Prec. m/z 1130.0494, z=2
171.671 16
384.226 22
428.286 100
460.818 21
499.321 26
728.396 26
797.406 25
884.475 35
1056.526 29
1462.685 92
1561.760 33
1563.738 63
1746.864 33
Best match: ALQAEGQVSSMTGDGVNDAPALK (very likely, 90%)
Mass error: -0.3 ppm; Explained intensity: 81%; Backbone bonds with an ion: 9 of 22; Protein: P-type sodium-transporting ATPase4 (THAPSDRAFT_34487, B8C1L0)
Peak assignments:
mz,ion
384.226,b4
428.286,y4
499.321,y5
728.396,y7
797.406,b8
884.475,y9
1056.526,y11
1462.685,y15
1561.760,y16
1746.864,y18

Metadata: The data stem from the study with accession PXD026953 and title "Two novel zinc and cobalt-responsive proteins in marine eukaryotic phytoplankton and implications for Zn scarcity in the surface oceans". Recorded for this sample: organism: Thalassiosira pseudonana; strain: CCMP1335; material: whole cells; treatment: zinc added (no cobalt); time: log phase; medium: EDTA-buffered trace metal seawater medium. The protease used was trypsin. The spectra were recorded on Q Exactive.